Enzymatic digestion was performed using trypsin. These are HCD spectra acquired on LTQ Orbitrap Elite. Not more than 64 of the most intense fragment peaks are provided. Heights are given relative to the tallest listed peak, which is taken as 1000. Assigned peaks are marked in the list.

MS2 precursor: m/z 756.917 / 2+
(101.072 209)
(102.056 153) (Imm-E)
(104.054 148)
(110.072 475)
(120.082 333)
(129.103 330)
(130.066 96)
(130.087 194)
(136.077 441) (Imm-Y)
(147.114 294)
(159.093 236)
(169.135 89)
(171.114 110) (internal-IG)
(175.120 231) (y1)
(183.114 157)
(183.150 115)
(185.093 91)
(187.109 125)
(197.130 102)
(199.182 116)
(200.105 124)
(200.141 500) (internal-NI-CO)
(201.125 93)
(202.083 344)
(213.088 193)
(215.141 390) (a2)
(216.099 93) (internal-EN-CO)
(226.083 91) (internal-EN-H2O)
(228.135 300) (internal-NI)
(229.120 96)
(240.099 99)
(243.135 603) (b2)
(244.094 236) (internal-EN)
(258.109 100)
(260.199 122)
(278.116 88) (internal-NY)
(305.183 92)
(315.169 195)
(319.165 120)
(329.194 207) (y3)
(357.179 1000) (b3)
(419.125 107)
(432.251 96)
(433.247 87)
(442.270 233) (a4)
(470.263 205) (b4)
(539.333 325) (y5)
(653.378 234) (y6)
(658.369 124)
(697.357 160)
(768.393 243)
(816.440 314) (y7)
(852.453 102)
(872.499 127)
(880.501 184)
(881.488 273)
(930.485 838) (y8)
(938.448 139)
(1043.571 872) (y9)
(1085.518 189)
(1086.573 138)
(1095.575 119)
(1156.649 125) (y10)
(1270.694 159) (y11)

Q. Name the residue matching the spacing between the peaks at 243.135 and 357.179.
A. A gap of 114.044 fits asparagine (N), residue mass 114.043.

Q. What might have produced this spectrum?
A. IENIINYNPIGPR (0.99)

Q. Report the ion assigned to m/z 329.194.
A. At m/z 329.194 the ion is y3, which denotes the last 3 residues (GPR), charge 1+.

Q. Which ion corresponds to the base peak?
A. The peak at m/z 357.179 belongs to b3, i.e. the first 3 residues (IEN), charge 1+.

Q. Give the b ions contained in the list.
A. b2, b3 and b4.